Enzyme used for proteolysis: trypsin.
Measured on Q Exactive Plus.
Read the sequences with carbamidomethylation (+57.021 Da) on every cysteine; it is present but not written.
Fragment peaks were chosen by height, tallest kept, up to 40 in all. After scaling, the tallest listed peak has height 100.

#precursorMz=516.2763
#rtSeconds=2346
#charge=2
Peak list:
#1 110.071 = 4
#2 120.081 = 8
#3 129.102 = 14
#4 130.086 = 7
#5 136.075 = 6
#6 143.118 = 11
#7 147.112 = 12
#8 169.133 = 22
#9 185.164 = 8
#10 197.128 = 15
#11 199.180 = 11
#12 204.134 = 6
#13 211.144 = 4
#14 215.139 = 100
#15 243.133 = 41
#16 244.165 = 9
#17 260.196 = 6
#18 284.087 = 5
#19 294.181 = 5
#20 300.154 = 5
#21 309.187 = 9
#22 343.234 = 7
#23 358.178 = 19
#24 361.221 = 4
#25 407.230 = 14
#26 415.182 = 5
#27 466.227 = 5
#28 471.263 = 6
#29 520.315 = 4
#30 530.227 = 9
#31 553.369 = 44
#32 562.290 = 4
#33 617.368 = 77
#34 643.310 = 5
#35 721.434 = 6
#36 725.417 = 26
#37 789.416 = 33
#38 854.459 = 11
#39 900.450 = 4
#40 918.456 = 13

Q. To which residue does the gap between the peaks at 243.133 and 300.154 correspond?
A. Measured gap 57.021 versus residue mass 57.021: a match to glycine (G).

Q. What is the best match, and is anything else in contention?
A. {"LEGDPLM[Oxidation]IK": "99%"}

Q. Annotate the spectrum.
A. [(129.102, "y1-H2O"), (130.086, "y1-NH3"), (147.112, "y1"), (211.144, "internal-PL"), (215.139, "a2"), (243.133, "b2"), (260.196, "y2"), (300.154, "b3"), (309.187, "y5^2"), (343.234, "y3-CH4SO"), (358.178, "internal-PLM[Oxidation]"), (407.230, "y3"), (415.182, "b4"), (471.263, "internal-PLM[Oxidation]I"), (520.315, "y4"), (553.369, "y5-CH4SO"), (617.368, "y5"), (725.417, "y7-CH4SO"), (789.416, "y7"), (854.459, "y8-CH4SO"), (900.450, "y8-H2O"), (918.456, "y8")]

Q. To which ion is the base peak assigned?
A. The identity of the m/z 215.139 peak is a2: the first 2 residues (LE), charge 1+, minus CO.